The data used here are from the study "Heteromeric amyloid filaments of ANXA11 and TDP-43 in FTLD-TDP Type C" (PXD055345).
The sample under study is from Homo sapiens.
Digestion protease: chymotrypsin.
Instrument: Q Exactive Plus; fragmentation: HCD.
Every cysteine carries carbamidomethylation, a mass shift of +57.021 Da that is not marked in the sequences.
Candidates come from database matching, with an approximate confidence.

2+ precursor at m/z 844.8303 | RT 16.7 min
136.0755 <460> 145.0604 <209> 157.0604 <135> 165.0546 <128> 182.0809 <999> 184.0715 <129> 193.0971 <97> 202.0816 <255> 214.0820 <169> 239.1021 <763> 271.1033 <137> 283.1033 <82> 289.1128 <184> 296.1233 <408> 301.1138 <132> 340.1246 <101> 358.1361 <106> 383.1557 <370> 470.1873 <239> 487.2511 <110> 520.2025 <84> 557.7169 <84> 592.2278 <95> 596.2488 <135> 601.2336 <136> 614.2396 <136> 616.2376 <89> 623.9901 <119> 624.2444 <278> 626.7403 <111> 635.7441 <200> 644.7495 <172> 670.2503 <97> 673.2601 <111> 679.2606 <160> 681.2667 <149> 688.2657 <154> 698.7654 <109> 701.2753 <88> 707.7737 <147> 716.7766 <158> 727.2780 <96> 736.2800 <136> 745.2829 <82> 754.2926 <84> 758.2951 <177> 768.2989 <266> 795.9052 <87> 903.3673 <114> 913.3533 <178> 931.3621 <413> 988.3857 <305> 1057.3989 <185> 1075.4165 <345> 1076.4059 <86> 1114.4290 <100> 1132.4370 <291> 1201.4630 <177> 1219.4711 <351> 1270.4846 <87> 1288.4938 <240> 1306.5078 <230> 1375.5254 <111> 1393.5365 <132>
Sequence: GSGGGGGGHGSYGSGSSSGGY
Estimated probability: 0.99
Mods: none
Chemical formula: C66H93N23O30
Calculated monoisotopic mass: 1687.6459 Da
Precursor error: +0.1 ppm
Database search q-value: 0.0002
Protein match: Keratin, type II cytoskeletal 1 (KRT1, P04264)
Protein positions: 567-587
Species: Homo sapiens
Residues whose order the peaks leave open: G1-S2, G4-H9
Marked peaks: y1 at 182.0809; y2 at 239.1021; y3 at 296.1233; y4 at 383.1557; y5 at 470.1873; y7 at 614.2396; y8 at 701.2753; y9 at 758.2951; b2 at 145.0604; b3 at 202.0816; b9 at 624.2444; b10 at 681.2667; b11 at 768.2989; b12 at 931.3621; b13 at 988.3857; b14 at 1075.4165; b15 at 1132.4370; b16 at 1219.4711; b17 at 1306.5078; b18 at 1393.5365; b20^2 at 754.2926; b3-H2O at 184.0715; b12-H2O at 913.3533; b14-H2O at 1057.3989; b15-H2O at 1114.4290; b15-H2O^2 at 557.7169; b16-H2O at 1201.4630; b16-H2O^2 at 601.2336; b17-H2O at 1288.4938; b17-H2O^2 at 644.7495; b18-H2O at 1375.5254; b18-H2O^2 at 688.2657; b19-H2O^2 at 716.7766; b20-H2O^2 at 745.2829; a9 at 596.2488; a12 at 903.3673; GSGS internal at 289.1128; imm. Y at 136.0755